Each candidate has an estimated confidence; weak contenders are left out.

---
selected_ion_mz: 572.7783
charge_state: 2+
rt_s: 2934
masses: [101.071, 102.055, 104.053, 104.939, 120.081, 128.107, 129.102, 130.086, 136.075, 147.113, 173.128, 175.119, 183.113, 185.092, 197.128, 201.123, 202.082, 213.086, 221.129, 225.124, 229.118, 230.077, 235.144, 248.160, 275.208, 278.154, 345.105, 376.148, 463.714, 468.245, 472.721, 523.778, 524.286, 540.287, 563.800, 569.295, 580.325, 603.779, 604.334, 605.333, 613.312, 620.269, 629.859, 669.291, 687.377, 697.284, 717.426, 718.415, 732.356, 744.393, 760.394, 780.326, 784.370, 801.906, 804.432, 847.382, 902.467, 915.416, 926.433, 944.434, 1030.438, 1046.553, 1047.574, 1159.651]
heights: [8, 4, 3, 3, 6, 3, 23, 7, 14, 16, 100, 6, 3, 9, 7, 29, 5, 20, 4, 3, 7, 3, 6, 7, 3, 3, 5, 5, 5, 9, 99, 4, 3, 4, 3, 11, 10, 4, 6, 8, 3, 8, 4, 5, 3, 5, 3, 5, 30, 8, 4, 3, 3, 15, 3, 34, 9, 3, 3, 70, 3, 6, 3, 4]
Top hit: TVPDYTGYTK
Reliability: 99%
Alternatives: nothing close
Elemental formula: C52H77N11O18 | Calculated mass: 1143.5448 Da | Explained intensity: 70% | Bonds covered: 7 of 9 | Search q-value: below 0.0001 | From protein: Methylglyoxal synthase (mgsA, A0A414LG59) | Observed mass: 1143.542 Da | Order taken from the database: T1-V2, G7-Y8
Peak annotations: 147.113 is y(1) | 248.160 is y(2) | 468.245 is y(4) | 569.295 is y(5) | 732.356 is y(6) | 847.382 is y(7) | 944.434 is y(8) | 472.721 is y(8)²⁺ | 201.123 is b(2) | 129.102 is y(1)-H2O | 130.086 is y(1)-NH3 | 463.714 is y(8)-H2O²⁺ | 183.113 is b(2)-H2O | 173.128 is a(2) | 185.092 is internal PD-CO | 197.128 is internal VP | 213.086 is internal PD | 376.148 is internal PDY | 697.284 is internal PDYTGY | 136.075 is immonium Y

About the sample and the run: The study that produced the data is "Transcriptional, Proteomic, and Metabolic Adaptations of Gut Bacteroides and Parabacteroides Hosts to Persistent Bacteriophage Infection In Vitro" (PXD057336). Protease: trypsin. Fragmentation: HCD; instrument: Orbitrap Exploris 480.